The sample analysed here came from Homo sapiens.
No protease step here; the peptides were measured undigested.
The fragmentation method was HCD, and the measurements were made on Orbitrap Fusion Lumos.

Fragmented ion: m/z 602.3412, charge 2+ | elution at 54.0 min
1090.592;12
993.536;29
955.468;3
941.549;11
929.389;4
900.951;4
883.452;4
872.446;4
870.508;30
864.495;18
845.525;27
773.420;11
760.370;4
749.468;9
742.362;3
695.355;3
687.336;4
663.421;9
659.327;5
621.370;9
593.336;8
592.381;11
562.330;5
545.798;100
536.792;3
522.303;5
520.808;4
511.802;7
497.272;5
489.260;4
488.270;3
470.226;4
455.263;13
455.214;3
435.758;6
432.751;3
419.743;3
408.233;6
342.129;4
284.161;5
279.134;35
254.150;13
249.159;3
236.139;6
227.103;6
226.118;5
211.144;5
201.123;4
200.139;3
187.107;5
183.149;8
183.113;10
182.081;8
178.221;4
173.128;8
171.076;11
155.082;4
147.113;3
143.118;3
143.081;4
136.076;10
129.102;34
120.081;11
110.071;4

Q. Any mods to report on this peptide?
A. No, none to report.

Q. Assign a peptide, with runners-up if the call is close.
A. LPEDKVRIAY, 0.99

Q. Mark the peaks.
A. y1 (182.081), y4 (522.303), y5 (621.370), y6 (749.468), y7 (864.495), y7^2 (432.751), y8 (993.536), y8^2 (497.272), y9 (1090.592), y9^2 (545.798), b2 (211.144), b4 (455.214), b7^2 (419.743), b9^2 (511.802), y8-18^2 (488.270), y9-18^2 (536.792), a2 (183.149), parent-18^2 (593.336), internal PE (227.103), internal PED (342.129), internal PEDK (470.226), imm. Y (136.076)

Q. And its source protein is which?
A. Fibrocystin-L (PKHD1L1, Q86WI1), residues 423 to 432.

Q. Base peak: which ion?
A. At m/z 545.798 the ion is y9^2, which denotes the last 9 residues (PEDKVRIAY), charge 2+.

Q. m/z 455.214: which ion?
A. The ion b4 gives the peak at m/z 455.214; it corresponds to the first 4 residues (LPED), charge 1+.

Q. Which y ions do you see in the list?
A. y1, y4, y5, y6, y7, y8 and y9.